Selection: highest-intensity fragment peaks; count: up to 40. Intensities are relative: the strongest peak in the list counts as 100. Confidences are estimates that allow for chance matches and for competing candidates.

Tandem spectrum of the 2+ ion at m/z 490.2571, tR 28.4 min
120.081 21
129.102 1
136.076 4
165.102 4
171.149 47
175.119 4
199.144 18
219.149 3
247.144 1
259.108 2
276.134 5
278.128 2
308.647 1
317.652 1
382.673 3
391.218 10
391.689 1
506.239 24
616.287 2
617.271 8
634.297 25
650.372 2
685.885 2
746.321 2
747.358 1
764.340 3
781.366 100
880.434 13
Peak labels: y1 +R 175.119; y2 +C 278.128; y4 +DL 506.239; y5 +Q 634.297; y5++ 317.652; y6 +F 781.366; y7 +V 880.434; b2 +VV 199.144; y5-H2O 616.287; y5-NH3 617.271; y5-H2O++ 308.647; y6-NH3 764.340; y6-NH3++ 382.673; a2 171.149; int. VF-CO 219.149; int. VF 247.144; int. FQ 276.134; Imm-F 120.081
Proposed sequence: VVFQDLCR
Estimated probability: 99%
Mods: none | Monoisotopic mass: 978.4957 Da | Precursor mass error: +4.0 ppm | Bond coverage: 6 of 7 | Protein: 2,3-bisphosphoglycerate-independent phosphoglycerate mutase (gpmI, B2UMU5) | Position in protein: 81-88 | Organism: Akkermansia muciniphila | Measured neutral mass: 978.500 Da | Order taken from the database: D5-L6

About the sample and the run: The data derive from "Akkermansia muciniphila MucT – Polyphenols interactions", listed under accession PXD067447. Origin (species): Akkermansia muciniphila ATCC BAA-835. Proteins were cut into peptides with trypsin. Instrument and fragmentation method: Orbitrap Exploris 480, HCD.